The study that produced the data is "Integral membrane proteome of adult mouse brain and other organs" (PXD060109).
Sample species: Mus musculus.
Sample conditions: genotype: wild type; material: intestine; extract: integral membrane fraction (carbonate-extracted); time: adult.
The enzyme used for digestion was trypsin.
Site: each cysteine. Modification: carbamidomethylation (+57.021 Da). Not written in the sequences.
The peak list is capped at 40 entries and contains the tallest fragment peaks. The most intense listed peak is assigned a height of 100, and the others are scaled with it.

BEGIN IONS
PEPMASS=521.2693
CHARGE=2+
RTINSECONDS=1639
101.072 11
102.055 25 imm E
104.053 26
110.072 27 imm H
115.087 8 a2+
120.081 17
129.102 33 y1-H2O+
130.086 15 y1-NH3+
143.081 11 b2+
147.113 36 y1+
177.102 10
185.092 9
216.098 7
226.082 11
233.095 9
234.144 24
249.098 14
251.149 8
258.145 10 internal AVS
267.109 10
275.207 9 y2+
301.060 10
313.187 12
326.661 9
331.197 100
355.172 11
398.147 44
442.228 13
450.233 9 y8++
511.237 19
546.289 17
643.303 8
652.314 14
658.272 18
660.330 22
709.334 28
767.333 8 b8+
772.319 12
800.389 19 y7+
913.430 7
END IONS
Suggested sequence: AAVSEHGDKK - 99%
Theoretical neutral mass: 1040.5251 Da; Precursor mass error: -1.0 ppm; Backbone bonds with an ion: 4 of 9; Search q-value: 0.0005; Protein: Sodium/potassium-transporting ATPase subunit alpha-1 (Atp1a1, Q8VDN2); Position in protein: 13-22; Taxon: Mus musculus; Precursor neutral mass: 1040.524 Da; Specificity: one end was not made by the enzyme